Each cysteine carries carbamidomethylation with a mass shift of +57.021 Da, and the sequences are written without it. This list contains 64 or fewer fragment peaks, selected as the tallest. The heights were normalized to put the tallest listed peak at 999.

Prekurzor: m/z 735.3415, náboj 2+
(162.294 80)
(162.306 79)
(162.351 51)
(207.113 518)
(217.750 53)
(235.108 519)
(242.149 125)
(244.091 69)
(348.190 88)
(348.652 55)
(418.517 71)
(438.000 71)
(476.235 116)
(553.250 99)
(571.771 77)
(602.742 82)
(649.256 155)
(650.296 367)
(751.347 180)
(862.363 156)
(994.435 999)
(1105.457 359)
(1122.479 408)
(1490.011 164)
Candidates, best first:
1. SFLQDQTSSAEEK (confidence 0.90)
Calculated monoisotopic mass: 1468.6682 Da
Intensity explained: 79%
Protein: Microtubule-associated protein 1B-like isoform X1 (LOC113066880, A0A6P6ME03)
Precursor neutral mass: 1468.668 Da
Residues the ladder does not order: S1-F2, Q4-Q6, A10-K13
Labelled peaks: b9 994.435, b2 235.108, a2 207.113, y10 1122.479, y6 650.296, y10-NH3 1105.457, y7 751.347, y8-NH3 862.363, LQ internal 242.149, y4 476.235, b3 348.190, QD internal 244.091

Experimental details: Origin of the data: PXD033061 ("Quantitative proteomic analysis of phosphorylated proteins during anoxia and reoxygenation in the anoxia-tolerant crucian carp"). The origin of the sample is Carassius carassius. Conditions of this sample: material: brain; extract: phosphopeptides (TiO2 enrichment). Enzyme used for proteolysis: trypsin. Which instrument? Q Exactive.